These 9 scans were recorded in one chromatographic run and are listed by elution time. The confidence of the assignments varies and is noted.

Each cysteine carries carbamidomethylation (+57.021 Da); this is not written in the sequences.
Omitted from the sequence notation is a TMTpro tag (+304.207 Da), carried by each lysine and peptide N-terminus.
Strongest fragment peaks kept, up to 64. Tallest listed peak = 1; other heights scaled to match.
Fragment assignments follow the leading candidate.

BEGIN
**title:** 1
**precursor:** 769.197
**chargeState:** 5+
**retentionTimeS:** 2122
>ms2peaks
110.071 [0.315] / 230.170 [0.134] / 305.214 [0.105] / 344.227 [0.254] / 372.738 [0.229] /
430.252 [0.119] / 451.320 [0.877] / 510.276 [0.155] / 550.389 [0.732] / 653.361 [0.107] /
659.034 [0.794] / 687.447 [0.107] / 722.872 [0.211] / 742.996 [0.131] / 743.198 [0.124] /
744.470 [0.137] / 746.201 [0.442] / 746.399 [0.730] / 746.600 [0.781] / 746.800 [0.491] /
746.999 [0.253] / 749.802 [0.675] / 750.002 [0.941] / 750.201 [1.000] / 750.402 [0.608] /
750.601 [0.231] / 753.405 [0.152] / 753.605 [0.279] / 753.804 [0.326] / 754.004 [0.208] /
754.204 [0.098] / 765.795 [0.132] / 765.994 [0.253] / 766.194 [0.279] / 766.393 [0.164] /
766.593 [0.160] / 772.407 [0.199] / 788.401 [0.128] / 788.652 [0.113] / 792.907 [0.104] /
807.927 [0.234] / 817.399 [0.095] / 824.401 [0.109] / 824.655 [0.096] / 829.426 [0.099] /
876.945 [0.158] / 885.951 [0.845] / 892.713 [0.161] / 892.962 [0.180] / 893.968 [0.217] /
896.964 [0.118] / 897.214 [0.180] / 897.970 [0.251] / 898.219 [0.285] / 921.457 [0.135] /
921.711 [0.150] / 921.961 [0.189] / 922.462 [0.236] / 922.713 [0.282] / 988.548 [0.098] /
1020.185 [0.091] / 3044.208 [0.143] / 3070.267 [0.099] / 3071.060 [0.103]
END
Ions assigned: {"110.071": "imm. H", "305.214": "whole tag", "344.227": "y3++", "372.738": "y4++", "451.320": "y1", "510.276": "b7++", "550.389": "y2", "687.447": "y3", "722.872": "b12++", "744.470": "y4", "765.795": "precursor-NH3^5", "765.994": "precursor-NH3^5 isotope", "766.194": "precursor-NH3^5 2nd isotope", "766.393": "precursor-NH3^5 3rd isotope", "772.407": "b13++", "807.927": "b14++", "885.951": "b16-H3PO4++"}
Peptide call: GEATAERPGEAAVASS[+79.9663]PSKANGQENGHVK
Confidence: moderate
Runners-up: GEATAERPGEAAVAS[+79.9663]SPSKANGQENGHVK (very weak)

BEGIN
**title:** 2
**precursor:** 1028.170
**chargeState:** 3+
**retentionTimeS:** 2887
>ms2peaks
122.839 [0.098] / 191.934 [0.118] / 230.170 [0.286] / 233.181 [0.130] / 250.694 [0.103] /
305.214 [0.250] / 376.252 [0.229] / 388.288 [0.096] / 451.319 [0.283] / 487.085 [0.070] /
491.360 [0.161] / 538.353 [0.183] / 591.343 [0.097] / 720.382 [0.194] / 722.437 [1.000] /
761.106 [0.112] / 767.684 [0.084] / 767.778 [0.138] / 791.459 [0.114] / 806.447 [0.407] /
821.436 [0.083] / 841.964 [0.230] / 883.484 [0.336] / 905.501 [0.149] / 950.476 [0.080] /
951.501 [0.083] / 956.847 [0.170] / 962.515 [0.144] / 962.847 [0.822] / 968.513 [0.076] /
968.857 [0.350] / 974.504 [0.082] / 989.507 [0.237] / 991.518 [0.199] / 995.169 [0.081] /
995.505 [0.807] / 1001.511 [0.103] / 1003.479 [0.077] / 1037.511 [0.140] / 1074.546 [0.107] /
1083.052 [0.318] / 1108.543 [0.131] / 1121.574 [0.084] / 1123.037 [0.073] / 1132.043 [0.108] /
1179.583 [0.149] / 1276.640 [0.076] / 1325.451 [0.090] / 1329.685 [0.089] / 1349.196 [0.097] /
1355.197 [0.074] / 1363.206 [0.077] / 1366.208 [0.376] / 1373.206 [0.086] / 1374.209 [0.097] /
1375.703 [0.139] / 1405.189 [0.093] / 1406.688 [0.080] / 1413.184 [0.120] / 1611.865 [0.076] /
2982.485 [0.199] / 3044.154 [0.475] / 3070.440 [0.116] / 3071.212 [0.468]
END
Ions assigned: {"305.214": "whole tag", "376.252": "b1", "451.319": "y1", "538.353": "y2", "591.343": "b4", "720.382": "b5", "722.437": "y4", "791.459": "y5-H3PO4", "806.447": "b11++", "821.436": "b6", "841.964": "b12++", "883.484": "b13-H3PO4++", "905.501": "y6-H3PO4", "950.476": "b7", "974.504": "y13-H3PO4++", "991.518": "b15-H3PO4++", "995.505": "precursor-H3PO4+++", "1003.479": "y6", "1037.511": "b8", "1108.543": "b9", "1121.574": "y8-H3PO4", "1132.043": "b17-H3PO4++", "1179.583": "b10"}
Peptide call: AGSAETESAAKAT[+79.9663]TDNS[+79.9663]PSSK
Confidence: very strong
Backbone bonds with an ion: 14 of 20

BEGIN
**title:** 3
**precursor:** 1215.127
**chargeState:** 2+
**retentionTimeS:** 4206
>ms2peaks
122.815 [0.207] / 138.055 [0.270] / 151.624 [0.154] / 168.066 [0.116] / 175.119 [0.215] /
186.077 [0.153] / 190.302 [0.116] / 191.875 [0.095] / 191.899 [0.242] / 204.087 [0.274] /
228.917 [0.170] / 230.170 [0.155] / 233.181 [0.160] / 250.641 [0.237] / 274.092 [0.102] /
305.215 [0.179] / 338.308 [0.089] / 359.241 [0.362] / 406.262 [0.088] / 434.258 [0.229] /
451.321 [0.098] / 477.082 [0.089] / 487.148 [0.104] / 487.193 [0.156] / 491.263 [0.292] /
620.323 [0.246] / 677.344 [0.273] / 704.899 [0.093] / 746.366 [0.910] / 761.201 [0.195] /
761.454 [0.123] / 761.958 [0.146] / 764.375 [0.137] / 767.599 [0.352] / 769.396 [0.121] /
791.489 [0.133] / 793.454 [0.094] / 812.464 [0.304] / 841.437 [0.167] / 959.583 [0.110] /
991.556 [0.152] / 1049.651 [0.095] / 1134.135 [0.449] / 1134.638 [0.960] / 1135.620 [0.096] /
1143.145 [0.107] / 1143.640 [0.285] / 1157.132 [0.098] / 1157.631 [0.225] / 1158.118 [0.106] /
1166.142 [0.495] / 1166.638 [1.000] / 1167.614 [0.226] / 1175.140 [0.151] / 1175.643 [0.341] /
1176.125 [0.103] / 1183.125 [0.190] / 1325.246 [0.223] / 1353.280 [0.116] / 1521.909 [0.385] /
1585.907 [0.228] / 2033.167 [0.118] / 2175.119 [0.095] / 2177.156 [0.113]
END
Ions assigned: {"175.119": "y1", "305.215": "whole tag", "359.241": "y3", "406.262": "a1", "434.258": "b1", "677.344": "b3", "746.366": "b4-H3PO4", "761.454": "y12-CH4SO++", "761.958": "y12-CH4SO++ isotope", "793.454": "y12++", "812.464": "y8", "1166.142": "precursor-H3PO4++", "1166.638": "precursor-H3PO4++ isotope", "1183.125": "precursor-CH4SO++", "1521.909": "y12-CH4SO", "1585.907": "y12"}
Peptide call: EQDS[+79.9663]PPM[+15.9949]KPGALDAIR
Confidence: strong
Backbone bonds with an ion: 6 of 15

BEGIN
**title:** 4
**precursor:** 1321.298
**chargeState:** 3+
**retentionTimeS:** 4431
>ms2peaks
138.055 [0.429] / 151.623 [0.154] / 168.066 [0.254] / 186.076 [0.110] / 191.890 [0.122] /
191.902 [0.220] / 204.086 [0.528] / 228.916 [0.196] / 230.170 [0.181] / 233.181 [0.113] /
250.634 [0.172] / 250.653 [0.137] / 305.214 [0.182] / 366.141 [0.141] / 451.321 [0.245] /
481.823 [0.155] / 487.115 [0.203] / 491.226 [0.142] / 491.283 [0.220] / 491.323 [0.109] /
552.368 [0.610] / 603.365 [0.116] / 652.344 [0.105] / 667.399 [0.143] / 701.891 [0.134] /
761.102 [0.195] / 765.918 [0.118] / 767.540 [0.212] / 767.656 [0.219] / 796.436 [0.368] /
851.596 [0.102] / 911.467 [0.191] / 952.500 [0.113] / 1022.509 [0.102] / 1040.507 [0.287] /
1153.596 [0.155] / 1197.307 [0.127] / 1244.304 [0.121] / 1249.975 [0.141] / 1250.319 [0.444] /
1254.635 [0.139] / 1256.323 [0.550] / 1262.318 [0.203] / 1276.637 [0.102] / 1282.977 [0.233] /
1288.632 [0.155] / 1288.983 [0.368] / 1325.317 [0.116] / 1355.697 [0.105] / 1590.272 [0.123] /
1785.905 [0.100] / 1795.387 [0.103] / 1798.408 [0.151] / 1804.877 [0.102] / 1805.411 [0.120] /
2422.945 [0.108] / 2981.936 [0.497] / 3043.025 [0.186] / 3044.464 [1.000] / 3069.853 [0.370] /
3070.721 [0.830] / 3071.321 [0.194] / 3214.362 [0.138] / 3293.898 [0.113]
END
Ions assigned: {"305.214": "whole tag", "451.321": "y1", "481.823": "b3-H3PO4++", "552.368": "y2", "667.399": "y3", "701.891": "b7-H3PO4++", "765.918": "b8-H3PO4++", "796.436": "y4", "911.467": "y5", "952.500": "b11-H3PO4++", "1022.509": "y6-H2O", "1040.507": "y6", "1153.596": "y7", "1254.635": "y8", "1288.632": "precursor-H3PO4+++", "1355.697": "y9"}
Peptide call: RKS[+79.9663]SSS[+79.9663]VQLMESSESTNTTIEDEDTK
Confidence: weak
Runners-up: RKS[+79.9663]SS[+79.9663]SVQLMESSESTNTTIEDEDTK (very weak); RKS[+79.9663]S[+79.9663]SSVQLMESSESTNTTIEDEDTK (very weak)

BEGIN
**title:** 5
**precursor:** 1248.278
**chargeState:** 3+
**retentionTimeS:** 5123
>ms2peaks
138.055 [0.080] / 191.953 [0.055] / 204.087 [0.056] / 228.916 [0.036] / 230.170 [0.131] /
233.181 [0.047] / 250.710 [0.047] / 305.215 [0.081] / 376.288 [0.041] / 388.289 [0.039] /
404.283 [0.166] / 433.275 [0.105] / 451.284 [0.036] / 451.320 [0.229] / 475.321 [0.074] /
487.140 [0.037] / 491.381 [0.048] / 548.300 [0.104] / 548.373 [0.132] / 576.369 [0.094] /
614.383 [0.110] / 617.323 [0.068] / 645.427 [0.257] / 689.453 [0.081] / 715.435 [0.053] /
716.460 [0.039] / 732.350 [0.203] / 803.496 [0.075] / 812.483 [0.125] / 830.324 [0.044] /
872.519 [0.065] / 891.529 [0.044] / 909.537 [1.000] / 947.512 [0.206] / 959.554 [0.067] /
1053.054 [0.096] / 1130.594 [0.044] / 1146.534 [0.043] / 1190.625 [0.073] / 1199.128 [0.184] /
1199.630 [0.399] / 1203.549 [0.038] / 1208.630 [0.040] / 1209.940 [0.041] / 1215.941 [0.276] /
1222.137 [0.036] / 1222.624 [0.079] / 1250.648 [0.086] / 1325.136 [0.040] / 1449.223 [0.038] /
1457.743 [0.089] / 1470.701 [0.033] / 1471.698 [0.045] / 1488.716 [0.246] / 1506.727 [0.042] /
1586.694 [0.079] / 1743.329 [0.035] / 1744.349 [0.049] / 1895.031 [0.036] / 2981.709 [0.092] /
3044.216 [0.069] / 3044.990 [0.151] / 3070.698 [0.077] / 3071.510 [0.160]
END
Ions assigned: {"305.215": "whole tag", "433.275": "b1", "451.320": "y1", "548.373": "y2", "617.323": "b3-NH3", "645.427": "y3", "716.460": "y4", "732.350": "b4-NH3", "947.512": "y14++", "959.554": "y6", "1053.054": "y16++", "1146.534": "b8-NH3", "1203.549": "b9-NH3", "1471.698": "b12", "1488.716": "y25-H2O++"}
Peptide call: QNSDPTSEGPGPS[+79.9663]PNPPSWVRPDNEAPPK
Confidence: weak
Runners-up: QNSDPTS[+79.9663]EGPGPSPNPPSWVRPDNEAPPK (very weak); QNSDPT[+79.9663]SEGPGPSPNPPSWVRPDNEAPPK (very weak)

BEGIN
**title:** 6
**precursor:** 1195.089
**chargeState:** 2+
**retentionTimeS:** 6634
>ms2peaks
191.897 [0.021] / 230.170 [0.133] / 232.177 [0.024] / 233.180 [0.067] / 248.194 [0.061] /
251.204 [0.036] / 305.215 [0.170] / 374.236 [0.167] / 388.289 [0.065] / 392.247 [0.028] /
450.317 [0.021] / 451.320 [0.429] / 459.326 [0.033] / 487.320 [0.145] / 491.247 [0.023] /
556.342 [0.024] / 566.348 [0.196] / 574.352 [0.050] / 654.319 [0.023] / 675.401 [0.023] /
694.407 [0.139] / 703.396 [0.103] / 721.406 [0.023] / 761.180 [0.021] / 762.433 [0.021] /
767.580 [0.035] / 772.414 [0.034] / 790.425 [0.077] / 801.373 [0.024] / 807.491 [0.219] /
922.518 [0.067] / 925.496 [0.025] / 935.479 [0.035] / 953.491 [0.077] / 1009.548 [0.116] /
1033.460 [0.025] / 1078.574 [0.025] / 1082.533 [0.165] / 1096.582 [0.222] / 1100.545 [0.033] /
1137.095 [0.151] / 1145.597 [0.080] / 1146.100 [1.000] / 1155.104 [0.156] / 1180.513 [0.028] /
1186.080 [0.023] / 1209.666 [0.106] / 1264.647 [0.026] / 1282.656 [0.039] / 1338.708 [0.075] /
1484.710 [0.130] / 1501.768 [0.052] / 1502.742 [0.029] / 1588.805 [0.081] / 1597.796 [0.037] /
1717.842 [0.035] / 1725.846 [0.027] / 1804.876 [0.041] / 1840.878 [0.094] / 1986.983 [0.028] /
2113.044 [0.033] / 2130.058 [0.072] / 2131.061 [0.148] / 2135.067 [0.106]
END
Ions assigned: {"305.215": "whole tag", "451.320": "y1", "487.320": "b2-H3PO4", "566.348": "y2", "574.352": "b3-H3PO4", "654.319": "b3-H2O", "694.407": "y3", "703.396": "b4-H3PO4", "790.425": "b5-H3PO4", "801.373": "b4", "807.491": "y4", "922.518": "y5", "953.491": "b6-H3PO4", "1009.548": "y6", "1033.460": "b6-H2O", "1078.574": "y7-H2O", "1082.533": "b7-H3PO4", "1096.582": "y7", "1146.100": "precursor-H3PO4++", "1180.513": "b7", "1186.080": "precursor-H2O++", "1209.666": "y8", "1282.656": "b9-H3PO4", "1338.708": "y9", "1484.710": "b11-H3PO4", "1501.768": "y10", "1588.805": "y11", "1597.796": "b12-H3PO4", "1717.842": "y12", "1725.846": "b13-H3PO4", "1804.876": "y13", "1840.878": "b14-H3PO4"}
Peptide call: S[+79.9663]LSESYELSSDLQDK
Confidence: very strong
Backbone bonds with an ion: 13 of 14

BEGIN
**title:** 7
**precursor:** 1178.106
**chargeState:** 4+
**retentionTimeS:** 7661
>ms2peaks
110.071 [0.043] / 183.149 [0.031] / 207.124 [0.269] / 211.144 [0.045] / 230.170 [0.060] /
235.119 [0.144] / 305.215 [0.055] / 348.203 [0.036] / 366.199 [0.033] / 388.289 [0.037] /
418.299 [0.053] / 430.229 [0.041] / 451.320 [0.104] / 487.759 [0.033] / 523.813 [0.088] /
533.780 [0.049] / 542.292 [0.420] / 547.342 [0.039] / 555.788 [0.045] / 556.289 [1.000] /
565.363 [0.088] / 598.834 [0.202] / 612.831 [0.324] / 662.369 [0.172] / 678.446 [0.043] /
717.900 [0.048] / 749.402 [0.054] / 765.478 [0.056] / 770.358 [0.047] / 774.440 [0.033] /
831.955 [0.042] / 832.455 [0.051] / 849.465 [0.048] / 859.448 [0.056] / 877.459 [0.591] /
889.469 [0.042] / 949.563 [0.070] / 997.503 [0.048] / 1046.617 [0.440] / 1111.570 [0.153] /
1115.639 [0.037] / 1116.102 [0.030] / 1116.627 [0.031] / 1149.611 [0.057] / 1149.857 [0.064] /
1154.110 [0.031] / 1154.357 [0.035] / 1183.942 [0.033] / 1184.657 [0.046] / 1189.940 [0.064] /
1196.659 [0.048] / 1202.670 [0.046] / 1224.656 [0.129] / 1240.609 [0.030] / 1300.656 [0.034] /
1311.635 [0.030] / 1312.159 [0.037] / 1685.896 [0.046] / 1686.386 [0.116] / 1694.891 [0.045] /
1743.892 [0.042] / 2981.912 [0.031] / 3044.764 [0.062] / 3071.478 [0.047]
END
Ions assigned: {"110.071": "imm. H", "183.149": "internal IP-CO", "207.124": "internal PH-CO", "211.144": "internal IP", "235.119": "internal PH", "305.215": "whole tag", "348.203": "internal PHI", "418.299": "b1", "451.320": "y1", "523.813": "y7++", "547.342": "b2", "556.289": "b7++", "565.363": "y2", "612.831": "b8++", "662.369": "b3", "678.446": "y3", "717.900": "b10++", "749.402": "b4", "765.478": "y4", "774.440": "b11++", "831.955": "b12++", "832.455": "b12++ isotope", "849.465": "a5", "859.448": "b5-H2O", "877.459": "b5", "889.469": "b13++", "949.563": "y6", "997.503": "b15++", "1046.617": "y7", "1111.570": "b7", "1115.639": "y8-H3PO4", "1196.659": "a8", "1202.670": "y9-H3PO4", "1224.656": "b8", "1240.609": "b19++", "1300.656": "y9", "1311.635": "b21++"}
Peptide call: IEDSQPHIPLIDDTDLEEDAALKQNSS[+79.9663]PPSSLNK
Confidence: strong
Runners-up: IEDSQPHIPLIDDTDLEEDAALKQNS[+79.9663]SPPSSLNK (very weak)
Backbone bonds with an ion: 21 of 33

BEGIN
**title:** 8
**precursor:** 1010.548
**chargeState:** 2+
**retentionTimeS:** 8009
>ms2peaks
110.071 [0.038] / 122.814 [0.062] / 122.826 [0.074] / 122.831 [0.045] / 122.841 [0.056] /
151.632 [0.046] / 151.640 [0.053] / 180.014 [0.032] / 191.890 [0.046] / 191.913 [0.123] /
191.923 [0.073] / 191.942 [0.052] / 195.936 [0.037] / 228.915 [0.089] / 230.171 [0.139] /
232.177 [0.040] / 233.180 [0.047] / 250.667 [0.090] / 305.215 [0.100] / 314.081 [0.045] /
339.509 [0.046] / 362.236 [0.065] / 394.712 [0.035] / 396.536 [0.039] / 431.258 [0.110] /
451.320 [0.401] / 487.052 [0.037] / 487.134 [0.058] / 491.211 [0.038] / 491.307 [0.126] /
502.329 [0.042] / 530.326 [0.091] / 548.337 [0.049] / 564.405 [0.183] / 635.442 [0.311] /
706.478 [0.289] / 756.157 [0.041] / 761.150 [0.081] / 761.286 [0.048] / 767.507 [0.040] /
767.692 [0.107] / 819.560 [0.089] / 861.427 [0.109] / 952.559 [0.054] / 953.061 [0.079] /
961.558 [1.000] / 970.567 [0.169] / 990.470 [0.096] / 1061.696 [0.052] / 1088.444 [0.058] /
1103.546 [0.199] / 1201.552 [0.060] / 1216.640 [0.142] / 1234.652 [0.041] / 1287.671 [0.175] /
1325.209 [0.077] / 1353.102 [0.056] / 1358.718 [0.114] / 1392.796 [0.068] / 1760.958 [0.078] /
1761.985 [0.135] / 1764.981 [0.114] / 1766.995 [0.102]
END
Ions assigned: {"305.215": "whole tag", "362.236": "b1", "431.258": "b2-H3PO4", "451.320": "y1", "530.326": "b3-H3PO4", "564.405": "y2", "635.442": "y3", "706.478": "y4", "819.560": "y5", "861.427": "b6-H3PO4", "961.558": "precursor-H3PO4++", "990.470": "b7-H3PO4", "1061.696": "y7", "1088.444": "b7", "1103.546": "b8-H3PO4", "1216.640": "b9-H3PO4", "1287.671": "b10-H3PO4", "1358.718": "b11-H3PO4", "1392.796": "y10"}
Peptide call: GS[+79.9663]VSEDELIAAIK
Confidence: moderate
Runners-up: GSVS[+79.9663]EDELIAAIK (very weak)

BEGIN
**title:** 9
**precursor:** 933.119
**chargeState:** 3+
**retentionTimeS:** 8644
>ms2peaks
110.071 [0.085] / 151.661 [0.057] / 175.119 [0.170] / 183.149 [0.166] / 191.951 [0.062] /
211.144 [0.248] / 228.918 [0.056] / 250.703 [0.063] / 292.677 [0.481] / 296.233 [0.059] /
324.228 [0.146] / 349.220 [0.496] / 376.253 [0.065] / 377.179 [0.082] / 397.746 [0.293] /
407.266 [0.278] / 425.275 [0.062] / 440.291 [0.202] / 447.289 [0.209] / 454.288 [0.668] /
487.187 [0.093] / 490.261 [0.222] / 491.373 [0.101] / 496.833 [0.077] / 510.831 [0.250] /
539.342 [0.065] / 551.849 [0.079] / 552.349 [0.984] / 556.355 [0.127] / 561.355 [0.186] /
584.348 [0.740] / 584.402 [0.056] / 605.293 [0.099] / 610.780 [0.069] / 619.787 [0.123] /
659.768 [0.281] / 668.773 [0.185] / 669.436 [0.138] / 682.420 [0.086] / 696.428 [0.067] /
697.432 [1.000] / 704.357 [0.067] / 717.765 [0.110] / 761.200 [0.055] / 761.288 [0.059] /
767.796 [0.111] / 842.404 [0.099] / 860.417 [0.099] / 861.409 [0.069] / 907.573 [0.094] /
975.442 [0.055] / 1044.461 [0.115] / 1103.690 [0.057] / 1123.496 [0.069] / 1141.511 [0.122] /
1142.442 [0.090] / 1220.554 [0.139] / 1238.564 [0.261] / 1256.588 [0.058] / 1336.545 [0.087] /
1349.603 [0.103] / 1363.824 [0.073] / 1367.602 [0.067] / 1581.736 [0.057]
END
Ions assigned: {"110.071": "imm. H", "175.119": "y1", "183.149": "internal LP-CO", "211.144": "internal LP", "292.677": "b3++", "324.228": "internal LPL", "349.220": "b4++", "376.253": "b1", "377.179": "y3", "397.746": "b5++", "425.275": "internal PLLT", "447.289": "b2", "454.288": "b6++", "490.261": "y4", "510.831": "b7++", "552.349": "b8-H2O++", "556.355": "a3", "561.355": "b8++", "584.348": "b3", "605.293": "y5", "668.773": "y12-H3PO4++", "669.436": "a4", "682.420": "b10++", "697.432": "b4", "704.357": "y6", "717.765": "y12++", "860.417": "y8-H3PO4", "907.573": "b6", "975.442": "y9-H3PO4", "1103.690": "b8-H2O", "1142.442": "y10-H3PO4", "1336.545": "y12-H3PO4", "1363.824": "b10"}
Peptide call: AAHLPLLTIEPPS[+79.9663]DSS[+79.9663]VDLSDR
Confidence: weak
Runners-up: AAHLPLLTIEPPS[+79.9663]DS[+79.9663]SVDLSDR (weak)

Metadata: The sample was sourced from Mus musculus. The study characterises knock-in mice carrying a human autism-linked Dyrk1a frameshift mutation (I48K) and tests whether early chronic lithium treatment rescues their phenotypes. Whole-brain phospho-proteomes were compared between wild-type and mutant mice, vehicle- or lithium-treated, at postnatal day 21. Only two fraction runs are deposited, so each run likely holds several conditions. Whole brains snap-frozen, trypsin-digested, fractionated by solid-phase extraction; phosphopeptides enriched by site-specific antibody immunoaffinity (protein A beads); LC-MS/MS on Orbitrap Fusion. Sample conditions: material: whole brain; time: postnatal day 21; extract: phosphopeptide immunoaffinity enrichment. The proteins had been digested by trypsin. Instrument = Orbitrap Fusion; fragmentation = HCD.